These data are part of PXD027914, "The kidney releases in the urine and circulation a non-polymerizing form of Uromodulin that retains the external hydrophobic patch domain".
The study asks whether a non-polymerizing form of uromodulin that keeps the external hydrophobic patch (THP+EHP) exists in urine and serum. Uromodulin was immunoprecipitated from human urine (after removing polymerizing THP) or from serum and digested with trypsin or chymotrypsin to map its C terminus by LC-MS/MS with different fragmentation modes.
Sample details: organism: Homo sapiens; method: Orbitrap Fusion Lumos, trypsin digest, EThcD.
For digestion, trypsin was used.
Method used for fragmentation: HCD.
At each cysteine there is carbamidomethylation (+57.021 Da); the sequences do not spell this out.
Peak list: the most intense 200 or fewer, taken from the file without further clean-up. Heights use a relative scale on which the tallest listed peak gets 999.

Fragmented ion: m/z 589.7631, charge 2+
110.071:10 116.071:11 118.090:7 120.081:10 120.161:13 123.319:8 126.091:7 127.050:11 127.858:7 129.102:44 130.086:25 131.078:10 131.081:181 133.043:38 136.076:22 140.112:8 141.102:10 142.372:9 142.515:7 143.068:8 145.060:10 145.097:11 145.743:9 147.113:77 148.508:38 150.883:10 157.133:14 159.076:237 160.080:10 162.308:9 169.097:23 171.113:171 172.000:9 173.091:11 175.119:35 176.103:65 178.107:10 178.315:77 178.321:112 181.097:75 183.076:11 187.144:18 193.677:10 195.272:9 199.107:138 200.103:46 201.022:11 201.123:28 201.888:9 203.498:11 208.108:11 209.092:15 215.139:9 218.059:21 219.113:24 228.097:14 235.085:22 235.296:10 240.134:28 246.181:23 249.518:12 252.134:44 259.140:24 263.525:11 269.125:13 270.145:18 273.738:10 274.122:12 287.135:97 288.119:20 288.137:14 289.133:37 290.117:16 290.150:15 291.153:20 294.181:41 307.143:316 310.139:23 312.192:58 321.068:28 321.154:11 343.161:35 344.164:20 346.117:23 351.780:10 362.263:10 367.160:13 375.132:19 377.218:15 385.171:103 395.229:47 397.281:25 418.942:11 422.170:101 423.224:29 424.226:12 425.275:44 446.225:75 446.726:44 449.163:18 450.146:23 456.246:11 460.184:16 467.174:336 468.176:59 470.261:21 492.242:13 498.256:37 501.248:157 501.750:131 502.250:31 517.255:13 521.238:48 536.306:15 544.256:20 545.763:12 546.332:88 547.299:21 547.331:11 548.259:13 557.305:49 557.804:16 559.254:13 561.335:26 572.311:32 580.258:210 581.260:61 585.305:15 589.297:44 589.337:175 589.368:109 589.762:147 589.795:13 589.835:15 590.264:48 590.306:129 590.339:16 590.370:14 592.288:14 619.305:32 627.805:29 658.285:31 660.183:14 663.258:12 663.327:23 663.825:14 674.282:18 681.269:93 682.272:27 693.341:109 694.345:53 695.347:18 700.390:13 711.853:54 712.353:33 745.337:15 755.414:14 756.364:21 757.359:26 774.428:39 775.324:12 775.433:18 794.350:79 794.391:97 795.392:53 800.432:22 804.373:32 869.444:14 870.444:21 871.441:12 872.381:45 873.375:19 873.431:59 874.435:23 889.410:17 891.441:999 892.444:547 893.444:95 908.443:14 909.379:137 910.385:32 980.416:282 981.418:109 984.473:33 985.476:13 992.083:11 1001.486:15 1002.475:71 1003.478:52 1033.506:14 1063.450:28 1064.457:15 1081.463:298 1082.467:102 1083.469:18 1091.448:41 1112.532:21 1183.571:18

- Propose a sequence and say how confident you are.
  PTADLCVDCK
Match confidence: confident

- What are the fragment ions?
  y_1-H2O = 129.102, y_1-NH3 = 130.086, immonium C(cam) = 133.043, y_1 = 147.113, a_2 = 171.113, b_2-H2O = 181.097, b_2 = 199.107, b_3-H2O = 252.134, b_3 = 270.145, TAD internal = 288.119, y_2-H2O = 289.133, y_2-NH3 = 290.117, y_2 = 307.143, b_4-H2O = 367.160, CVD internal = 375.132, b_4 = 385.171, y_3 = 422.170, ADLC internal = 460.184, a_5 = 470.261, b_5 = 498.256, y_4 = 521.238, p++ = 589.762, p++ iso1 = 590.264, b_6 = 658.285, y_5-H2O = 663.258, y_5 = 681.269, y_5 iso1 = 682.272, b_7 = 757.359, y_6 = 794.350, b_8 = 872.381, y_7 = 909.379, y_7 iso1 = 910.385, y_8 = 980.416, y_8 iso1 = 981.418, y_9-H2O = 1063.450, y_9-H2O iso1 = 1064.457, y_9 = 1081.463, y_9 iso1 = 1082.467, y_9 iso2 = 1083.469

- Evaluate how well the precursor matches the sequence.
  The theoretical m/z is 589.7626, which gives an error of +0.8 ppm.

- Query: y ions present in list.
  y1, y2, y3, y4, y5, y6, y7, y8 and y9.

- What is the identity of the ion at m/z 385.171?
  The signal at m/z 385.171 corresponds to b_4, namely the first 4 residues (PTAD), charge 1+.

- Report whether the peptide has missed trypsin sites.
  No missed sites.